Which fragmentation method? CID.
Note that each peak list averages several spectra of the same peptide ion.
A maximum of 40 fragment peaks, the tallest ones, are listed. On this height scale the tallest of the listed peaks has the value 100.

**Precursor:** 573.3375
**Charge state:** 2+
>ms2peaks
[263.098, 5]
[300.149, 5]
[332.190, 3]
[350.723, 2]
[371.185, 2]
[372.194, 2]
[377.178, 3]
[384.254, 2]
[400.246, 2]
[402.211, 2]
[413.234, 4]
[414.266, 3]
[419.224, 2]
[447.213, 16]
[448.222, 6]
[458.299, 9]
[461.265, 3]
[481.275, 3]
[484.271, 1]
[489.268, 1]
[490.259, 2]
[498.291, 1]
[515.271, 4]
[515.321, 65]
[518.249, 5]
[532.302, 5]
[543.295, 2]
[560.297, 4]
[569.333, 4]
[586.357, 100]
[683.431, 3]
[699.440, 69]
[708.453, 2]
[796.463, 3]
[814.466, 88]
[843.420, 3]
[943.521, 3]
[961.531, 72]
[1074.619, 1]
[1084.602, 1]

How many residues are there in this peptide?
Number of residues: 11.

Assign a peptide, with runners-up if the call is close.
ALFDLAGGLLR
Chance of being right: 99%

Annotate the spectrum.
y6: 586.36
y8: 814.47
y9: 961.53
y7: 699.44
y5: 515.32
b4: 447.21
y4: 458.30
b4 M+1: 448.22
a5: 532.30
internal FD: 263.10
internal DLA: 300.15
b5: 560.30
y6-NH3: 569.33
b3: 332.19
y9^2: 481.28
y8-H2O: 796.46
y9-H2O: 943.52
a4: 419.22
y3-NH3: 384.25
internal LFDL: 489.27
y10: 1074.62
y5-NH3: 498.29

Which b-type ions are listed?
b3, b4 and b5.

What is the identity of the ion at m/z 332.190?
The ion at m/z 332.190 is b3, corresponding to the first 3 residues (ALF), charge 1+.